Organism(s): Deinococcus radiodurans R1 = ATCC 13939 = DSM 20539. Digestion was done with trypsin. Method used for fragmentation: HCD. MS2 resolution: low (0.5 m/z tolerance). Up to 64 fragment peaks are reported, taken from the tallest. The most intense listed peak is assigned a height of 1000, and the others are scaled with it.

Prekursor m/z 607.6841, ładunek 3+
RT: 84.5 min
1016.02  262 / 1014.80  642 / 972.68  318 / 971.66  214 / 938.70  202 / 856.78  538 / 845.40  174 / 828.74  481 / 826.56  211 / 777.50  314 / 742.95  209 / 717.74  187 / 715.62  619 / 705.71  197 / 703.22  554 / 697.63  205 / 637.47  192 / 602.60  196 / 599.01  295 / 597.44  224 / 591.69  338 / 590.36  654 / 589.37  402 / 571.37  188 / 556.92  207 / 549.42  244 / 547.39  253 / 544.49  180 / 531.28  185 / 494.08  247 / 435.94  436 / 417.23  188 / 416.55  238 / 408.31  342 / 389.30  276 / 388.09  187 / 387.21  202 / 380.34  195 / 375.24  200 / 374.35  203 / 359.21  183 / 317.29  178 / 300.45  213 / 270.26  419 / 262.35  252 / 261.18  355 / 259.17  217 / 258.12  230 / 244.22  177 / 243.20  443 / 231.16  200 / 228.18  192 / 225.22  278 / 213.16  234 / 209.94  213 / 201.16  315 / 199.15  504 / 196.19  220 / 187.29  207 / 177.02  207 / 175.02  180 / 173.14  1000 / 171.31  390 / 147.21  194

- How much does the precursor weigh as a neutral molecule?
  (m/z − 1.00728) × 3 = 1820.030 Da.

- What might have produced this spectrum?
  LGVFPNVTHAAGLVAINK (very strong)

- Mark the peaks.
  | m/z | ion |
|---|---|
| 147.21 | y1 |
| 171.31 | b2 |
| 261.18 | y2 |
| 270.26 | b3 |
| 374.35 | y3 |
| 417.23 | b4 |
| 544.49 | y5 |
| 597.44 | y12^2 |
| 697.63 | y7-17 |
| 703.22 | y14^2 |
| 715.62 | b15-18^2 |
| 828.74 | b8 |
| 856.78 | y9 |